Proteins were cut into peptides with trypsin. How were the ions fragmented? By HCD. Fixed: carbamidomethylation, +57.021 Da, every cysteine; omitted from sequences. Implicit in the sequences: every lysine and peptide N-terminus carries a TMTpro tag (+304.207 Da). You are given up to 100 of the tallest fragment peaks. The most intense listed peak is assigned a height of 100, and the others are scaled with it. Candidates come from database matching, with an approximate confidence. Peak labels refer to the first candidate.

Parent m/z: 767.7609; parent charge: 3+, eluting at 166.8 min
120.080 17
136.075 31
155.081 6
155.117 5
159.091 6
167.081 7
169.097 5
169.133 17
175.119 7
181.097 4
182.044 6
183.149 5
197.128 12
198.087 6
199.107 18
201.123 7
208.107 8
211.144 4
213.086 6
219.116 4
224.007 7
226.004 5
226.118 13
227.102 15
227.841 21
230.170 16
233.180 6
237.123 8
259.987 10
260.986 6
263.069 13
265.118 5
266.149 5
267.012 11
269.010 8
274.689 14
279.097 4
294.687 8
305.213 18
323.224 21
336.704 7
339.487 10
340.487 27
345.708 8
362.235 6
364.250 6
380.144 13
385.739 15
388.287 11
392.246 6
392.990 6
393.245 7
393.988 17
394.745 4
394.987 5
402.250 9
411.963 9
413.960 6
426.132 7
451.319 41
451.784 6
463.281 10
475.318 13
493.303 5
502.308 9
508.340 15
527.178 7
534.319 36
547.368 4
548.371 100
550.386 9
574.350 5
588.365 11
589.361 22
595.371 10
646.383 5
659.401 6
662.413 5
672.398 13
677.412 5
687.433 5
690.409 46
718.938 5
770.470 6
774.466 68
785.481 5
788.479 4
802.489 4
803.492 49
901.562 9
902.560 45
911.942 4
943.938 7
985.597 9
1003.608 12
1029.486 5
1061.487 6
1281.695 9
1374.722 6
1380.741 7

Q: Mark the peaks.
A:
  136.075 Imm-Y
  169.133 int. VP-CO
  197.128 int. VP
  199.107 int. PE-CO
  201.123 int. VT
  227.102 int. PE
  237.123 int. TY-CO
  263.069 int. DM(ox)
  265.118 int. TY
  274.689 y2 2+
  279.097 int. YD
  305.213 tag ion
  362.235 b1
  380.144 int. TYD
  426.132 int. YDM(ox)
  451.319 y1
  475.318 b2
  527.178 int. TYDM(ox)
  548.371 y2
  589.361 b3
  659.401 y3-H2O
  662.413 a4
  672.398 b4-H2O
  677.412 y3
  690.409 b4
  774.466 y4
  785.481 b5-H2O
  803.492 b5
  902.560 b6
  985.597 b7-H2O
  1003.608 b7
  1281.695 b9

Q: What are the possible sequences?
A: GINTLVTYDM(ox)VPEPK
Certainty: very strong, 99%

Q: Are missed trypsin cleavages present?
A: No missed cleavages.

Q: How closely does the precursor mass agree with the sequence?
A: Compared with the calculated m/z (767.7600), the error amounts to +1.1 ppm.

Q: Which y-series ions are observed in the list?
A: y1, y2, y3 and y4.

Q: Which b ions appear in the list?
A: b1, b2, b3, b4, b5, b6, b7 and b9.